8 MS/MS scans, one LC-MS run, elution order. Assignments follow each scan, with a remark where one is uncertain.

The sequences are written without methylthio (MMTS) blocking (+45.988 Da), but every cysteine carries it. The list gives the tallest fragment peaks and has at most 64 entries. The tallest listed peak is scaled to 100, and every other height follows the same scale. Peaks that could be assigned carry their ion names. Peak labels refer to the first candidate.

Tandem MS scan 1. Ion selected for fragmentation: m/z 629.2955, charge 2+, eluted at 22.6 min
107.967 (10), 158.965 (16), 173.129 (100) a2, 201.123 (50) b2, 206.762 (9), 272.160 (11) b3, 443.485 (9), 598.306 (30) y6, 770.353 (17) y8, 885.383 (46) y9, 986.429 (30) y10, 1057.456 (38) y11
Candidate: TVATN[Deamidated]GDASGAHR
Est. probability: 0.90

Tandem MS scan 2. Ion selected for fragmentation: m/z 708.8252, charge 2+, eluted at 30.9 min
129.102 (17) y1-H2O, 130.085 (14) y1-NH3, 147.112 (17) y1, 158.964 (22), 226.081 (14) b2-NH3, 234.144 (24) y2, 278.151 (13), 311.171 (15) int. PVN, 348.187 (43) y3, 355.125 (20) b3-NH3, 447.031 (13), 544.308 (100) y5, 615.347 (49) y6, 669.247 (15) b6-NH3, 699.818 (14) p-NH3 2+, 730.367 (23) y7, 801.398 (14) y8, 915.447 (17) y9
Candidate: QNEENADAPVNSK with an M+1 precursor
Est. probability: 0.99

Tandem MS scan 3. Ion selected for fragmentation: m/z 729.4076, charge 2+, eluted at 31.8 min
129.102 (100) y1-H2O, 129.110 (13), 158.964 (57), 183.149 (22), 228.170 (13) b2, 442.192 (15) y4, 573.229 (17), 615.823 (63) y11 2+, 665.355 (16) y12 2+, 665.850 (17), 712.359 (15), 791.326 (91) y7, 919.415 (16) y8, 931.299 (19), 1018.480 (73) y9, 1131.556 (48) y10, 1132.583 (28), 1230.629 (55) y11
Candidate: KVVIVKPHDEGSK and a sodium ion in place of a proton (+21.982 Da), position not fixed by the fragments
Est. probability: 0.90

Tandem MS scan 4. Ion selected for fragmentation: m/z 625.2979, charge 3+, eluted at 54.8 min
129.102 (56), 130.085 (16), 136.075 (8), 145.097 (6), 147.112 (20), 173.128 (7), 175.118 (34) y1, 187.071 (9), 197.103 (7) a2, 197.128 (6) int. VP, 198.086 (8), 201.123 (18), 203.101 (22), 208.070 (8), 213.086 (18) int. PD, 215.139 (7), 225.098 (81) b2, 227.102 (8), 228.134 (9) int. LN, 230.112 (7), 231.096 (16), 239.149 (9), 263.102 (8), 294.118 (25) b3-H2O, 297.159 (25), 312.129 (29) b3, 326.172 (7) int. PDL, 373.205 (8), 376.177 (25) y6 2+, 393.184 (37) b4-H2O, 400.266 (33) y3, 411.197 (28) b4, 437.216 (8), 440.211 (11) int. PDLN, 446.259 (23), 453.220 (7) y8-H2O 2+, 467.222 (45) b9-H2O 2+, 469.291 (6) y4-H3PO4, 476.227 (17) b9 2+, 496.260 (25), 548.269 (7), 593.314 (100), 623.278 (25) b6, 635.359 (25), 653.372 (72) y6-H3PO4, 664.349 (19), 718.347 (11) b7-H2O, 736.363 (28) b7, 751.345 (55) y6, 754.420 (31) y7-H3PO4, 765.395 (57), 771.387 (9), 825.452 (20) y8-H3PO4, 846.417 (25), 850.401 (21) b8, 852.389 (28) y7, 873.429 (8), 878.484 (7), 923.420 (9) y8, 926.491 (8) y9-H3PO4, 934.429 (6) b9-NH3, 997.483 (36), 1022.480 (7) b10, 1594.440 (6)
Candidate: SHSVPDLNTATPSS[Phospho]PKR
Est. probability: 0.95

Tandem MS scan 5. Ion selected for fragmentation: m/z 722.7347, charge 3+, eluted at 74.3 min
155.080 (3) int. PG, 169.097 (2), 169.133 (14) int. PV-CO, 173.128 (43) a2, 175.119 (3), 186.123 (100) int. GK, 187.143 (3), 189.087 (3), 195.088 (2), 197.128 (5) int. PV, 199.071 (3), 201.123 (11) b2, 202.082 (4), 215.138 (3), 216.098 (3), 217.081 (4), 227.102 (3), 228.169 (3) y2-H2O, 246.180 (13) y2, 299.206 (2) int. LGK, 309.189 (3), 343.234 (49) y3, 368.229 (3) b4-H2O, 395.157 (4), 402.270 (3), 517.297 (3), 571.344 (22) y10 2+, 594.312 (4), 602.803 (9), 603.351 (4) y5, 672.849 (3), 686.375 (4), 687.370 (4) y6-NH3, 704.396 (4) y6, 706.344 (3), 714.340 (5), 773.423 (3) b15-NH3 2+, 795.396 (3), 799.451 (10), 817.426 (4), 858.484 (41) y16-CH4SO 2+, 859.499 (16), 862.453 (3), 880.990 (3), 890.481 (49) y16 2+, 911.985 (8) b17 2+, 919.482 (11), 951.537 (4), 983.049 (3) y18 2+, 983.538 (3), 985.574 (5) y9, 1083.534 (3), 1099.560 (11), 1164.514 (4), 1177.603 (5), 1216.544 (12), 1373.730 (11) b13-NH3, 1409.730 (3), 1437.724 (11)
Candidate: SLGKPGSM[Oxidation]HLRPIATPYPVK with an M+1 precursor
Est. probability: 0.85

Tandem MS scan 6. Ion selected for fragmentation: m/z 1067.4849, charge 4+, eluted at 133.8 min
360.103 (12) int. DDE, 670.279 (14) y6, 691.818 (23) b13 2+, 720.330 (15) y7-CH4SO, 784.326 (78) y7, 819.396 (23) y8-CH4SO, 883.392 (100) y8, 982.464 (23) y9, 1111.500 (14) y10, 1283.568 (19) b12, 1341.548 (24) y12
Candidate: ISESTHNTNNANVTSADALIKEQEEEVDDEVVNDM[Oxidation]FGGK with an M+1 precursor
Est. probability: 0.45
Other possibilities: ISESTHNTNNANVTSADALIKEQ[Deamidated]EEEVDDEVVNDM[Oxidation]FGGK (0.05)

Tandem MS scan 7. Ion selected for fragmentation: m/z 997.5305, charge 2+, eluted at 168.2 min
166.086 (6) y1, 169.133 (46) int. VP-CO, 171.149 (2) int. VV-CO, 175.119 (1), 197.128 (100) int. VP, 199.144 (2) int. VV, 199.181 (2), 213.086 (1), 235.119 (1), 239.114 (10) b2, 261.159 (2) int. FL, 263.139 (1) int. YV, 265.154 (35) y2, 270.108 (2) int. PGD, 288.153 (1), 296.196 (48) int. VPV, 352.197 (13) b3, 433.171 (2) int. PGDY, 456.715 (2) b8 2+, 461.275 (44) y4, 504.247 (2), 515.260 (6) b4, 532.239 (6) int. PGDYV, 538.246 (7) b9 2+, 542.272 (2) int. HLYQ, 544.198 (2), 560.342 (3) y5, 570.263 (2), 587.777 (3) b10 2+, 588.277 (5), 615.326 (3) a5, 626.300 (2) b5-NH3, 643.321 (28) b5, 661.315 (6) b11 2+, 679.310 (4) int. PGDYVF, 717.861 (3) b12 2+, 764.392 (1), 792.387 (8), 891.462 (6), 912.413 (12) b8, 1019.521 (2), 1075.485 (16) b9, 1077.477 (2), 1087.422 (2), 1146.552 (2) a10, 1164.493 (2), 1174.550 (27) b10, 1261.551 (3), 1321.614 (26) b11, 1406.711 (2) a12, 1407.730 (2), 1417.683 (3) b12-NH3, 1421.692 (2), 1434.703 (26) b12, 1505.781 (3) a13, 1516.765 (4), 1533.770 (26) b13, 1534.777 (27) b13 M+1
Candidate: THLYQPGDYVFLVPVVF
Est. probability: 0.90

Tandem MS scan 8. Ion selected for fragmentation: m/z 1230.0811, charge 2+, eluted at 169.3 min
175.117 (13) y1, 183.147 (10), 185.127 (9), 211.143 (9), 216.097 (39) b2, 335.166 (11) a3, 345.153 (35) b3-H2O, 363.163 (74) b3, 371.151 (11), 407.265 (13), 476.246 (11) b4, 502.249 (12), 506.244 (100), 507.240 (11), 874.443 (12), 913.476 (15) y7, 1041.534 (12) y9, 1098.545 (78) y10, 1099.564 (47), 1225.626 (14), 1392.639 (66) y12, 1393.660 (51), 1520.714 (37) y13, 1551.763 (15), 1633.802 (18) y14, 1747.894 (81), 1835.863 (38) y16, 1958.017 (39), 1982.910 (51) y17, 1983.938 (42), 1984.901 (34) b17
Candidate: NTFIFSDLQYMGGAFYETVVR with an M+1 precursor
Est. probability: 0.90

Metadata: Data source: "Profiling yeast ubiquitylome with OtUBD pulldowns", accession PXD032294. Organism: Saccharomyces cerevisiae. Yeast grown in YPD to mid-log phase and lysed by cryogrinding with NEM. Lysate was native or urea-denatured, then pulled down with OtUBD or control resin and eluted with glycine pH 2.5. Proteins were MMTS-alkylated, trypsin-digested and analysed by LC-MS/MS on a Q Exactive. Cleavage enzyme: trypsin. Instrument for these spectra: Q Exactive.